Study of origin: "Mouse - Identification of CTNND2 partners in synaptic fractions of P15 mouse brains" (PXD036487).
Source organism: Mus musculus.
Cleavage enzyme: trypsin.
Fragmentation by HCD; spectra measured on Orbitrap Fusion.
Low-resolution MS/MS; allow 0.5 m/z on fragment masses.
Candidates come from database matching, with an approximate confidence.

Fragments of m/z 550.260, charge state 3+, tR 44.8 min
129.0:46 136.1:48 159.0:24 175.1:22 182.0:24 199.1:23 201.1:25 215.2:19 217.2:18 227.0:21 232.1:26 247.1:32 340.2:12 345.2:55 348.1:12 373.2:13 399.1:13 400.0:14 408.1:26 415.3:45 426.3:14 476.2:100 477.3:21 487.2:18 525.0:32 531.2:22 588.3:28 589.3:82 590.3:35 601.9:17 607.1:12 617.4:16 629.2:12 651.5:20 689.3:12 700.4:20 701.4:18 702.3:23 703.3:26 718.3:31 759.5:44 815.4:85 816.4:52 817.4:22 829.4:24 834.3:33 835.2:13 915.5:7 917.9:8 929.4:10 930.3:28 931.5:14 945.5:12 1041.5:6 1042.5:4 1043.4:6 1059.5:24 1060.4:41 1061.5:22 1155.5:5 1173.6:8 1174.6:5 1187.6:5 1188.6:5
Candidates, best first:
- MDTNKEDPELMLGR [0.99]
Elemental formula: C67H113N19O25S2 | Theoretical neutral mass: 1647.7596 Da | Cleavages seen: 13 of 13 | Organism: Mus musculus | Stretches of unproven order: none
Peak assignments:
476.2  y4
815.4  y7
589.3  y5
345.2  y3
816.4  y7 13C
759.5  y13++
1060.4  b9
590.3  y5 13C
834.3  b7
247.1  b2
718.3  y6
930.3  y8
408.1  y7++
232.1  y2
1059.5  y9
702.3  b6-NH3 or y12++
175.1  y1
1061.5  b9 13C
477.3  y4 13C
700.4  b12-H2O++ or y6-H2O
651.5  y11++
215.2  y2-NH3
931.5  y8 13C
399.1  y7-H2O++
835.2  b7 13C
348.1  b3
1173.6  b10
1043.4  b9-NH3
1041.5  y9-H2O
1174.6  b10 13C
1187.6  y10
1155.5  b10-H2O
1188.6  y10 13C